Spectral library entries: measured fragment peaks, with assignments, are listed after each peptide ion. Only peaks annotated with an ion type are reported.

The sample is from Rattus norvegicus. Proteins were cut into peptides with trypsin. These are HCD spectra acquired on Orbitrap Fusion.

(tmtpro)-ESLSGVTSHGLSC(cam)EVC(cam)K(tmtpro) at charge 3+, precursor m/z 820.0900
167.093 | 6% = internal HG-CO;
195.088 | 31% = internal HG;
197.103 | 14% = internal SH-CO;
201.124 | 7% = internal SL;
225.098 | 17% = internal SH;
248.070 | 9% = internal SC(cam);
264.109 | 6% = internal SHG-H2O;
282.119 | 13% = internal SHG;
305.214 | 34% = whole tag;
377.112 | 8% = internal SC(cam)E;
383.167 | 5% = internal TSHG;
389.148 | 6% = internal C(cam)EV;
395.203 | 6% = internal SHGL;
406.262 | 9% = a1;
434.257 | 47% = b1;
451.320 | 74% = y1;
503.278 | 6% = b2-H2O;
521.289 | 34% = b2;
592.814 | 10% = b9-H2O(2+);
601.820 | 11% = b9(2+);
606.379 | 13% = a3;
611.350 | 100% = y2;
616.363 | 7% = b3-H2O;
621.326 | 8% = b10-H2O(2+);
630.331 | 31% = b10(2+);
634.372 | 37% = b3;
710.419 | 40% = y3;
721.407 | 28% = b4;
760.416 | 12% = b5-H2O;
778.426 | 87% = b5;
839.462 | 17% = y4;
849.499 | 19% = a6;
874.924 | 6% = b14(2+);
877.494 | 63% = b6;
960.532 | 14% = b7-H2O;
978.542 | 35% = b7;
999.492 | 19% = y5;
1037.579 | 6% = a8;
1047.564 | 31% = b8-H2O;
1065.573 | 23% = b8;
1086.523 | 35% = y6;
1199.606 | 10% = y7;
1256.628 | 23% = y8
Chance of being right: 99%

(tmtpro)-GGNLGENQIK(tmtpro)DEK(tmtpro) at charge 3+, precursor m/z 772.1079
305.214 | 75% = whole tag;
362.235 | 31% = b1;
451.320 | 100% = y1;
533.300 | 34% = b3;
562.351 | 15% = y2-H2O;
580.362 | 34% = y2;
618.389 | 20% = a4;
646.383 | 22% = b4;
695.390 | 18% = y3;
703.406 | 24% = b5;
832.446 | 15% = b6;
867.985 | 11% = b11(2+);
946.492 | 20% = b7;
948.531 | 24% = y11(2+);
1074.549 | 20% = b8;
1127.690 | 14% = y4
Chance of being right: 99%

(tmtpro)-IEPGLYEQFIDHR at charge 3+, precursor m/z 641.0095
120.081 | 20% = Imm-F;
136.076 | 76% = Imm-Y;
155.081 | 8% = internal PG;
157.108 | 4% = y1-H2O;
158.092 | 4% = y1-NH3;
175.119 | 34% = y1;
240.098 | 5% = internal EQ-H2O;
253.093 | 4% = internal DH;
258.108 | 3% = internal EQ;
265.118 | 8% = internal YE-CO;
268.165 | 5% = internal PGL;
293.113 | 8% = internal YE;
294.167 | 11% = y2-H2O;
295.151 | 3% = y2-NH3;
305.214 | 16% = whole tag;
312.177 | 100% = y2;
390.303 | 14% = a1;
418.298 | 40% = b1;
427.204 | 5% = y3;
519.345 | 7% = a2;
540.289 | 5% = y4;
547.341 | 56% = b2;
644.392 | 3% = b3;
673.419 | 4% = a4;
683.405 | 2% = b4-H2O;
687.356 | 10% = y5;
701.415 | 48% = b4;
786.504 | 12% = a5;
797.403 | 3% = y6-H2O;
798.387 | 5% = y6-NH3;
814.499 | 28% = b5;
815.413 | 4% = y6;
944.457 | 7% = y7;
977.563 | 2% = b6;
1106.605 | 2% = b7;
1107.521 | 2% = y8;
1108.522 | 3% = y8 iso1
Chance of being right: 99%

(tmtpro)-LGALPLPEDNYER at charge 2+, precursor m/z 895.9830
136.076 | 14% = Imm-Y;
158.092 | 7% = y1-NH3;
175.119 | 49% = y1;
211.143 | 5% = internal LP;
227.103 | 6% = internal PE;
287.134 | 7% = y2-NH3;
305.214 | 32% = whole tag;
342.129 | 13% = internal PED;
390.303 | 25% = a1;
407.155 | 6% = internal NYE;
418.298 | 49% = b1;
456.173 | 6% = internal PEDN;
467.224 | 7% = y3;
475.320 | 47% = b2;
518.362 | 23% = a3;
546.357 | 74% = b3;
552.266 | 6% = internal PLPED;
564.240 | 14% = y4-NH3;
581.267 | 100% = y4;
619.235 | 10% = internal PEDNY;
631.445 | 13% = a4;
659.441 | 49% = b4;
696.295 | 20% = y5;
748.278 | 5% = internal PEDNYE;
869.576 | 11% = b6;
905.364 | 7% = y7-NH3;
922.389 | 18% = y7;
1132.527 | 49% = y9;
1245.609 | 8% = y10;
1316.642 | 5% = y11;
1373.671 | 16% = y12
Chance of being right: 99%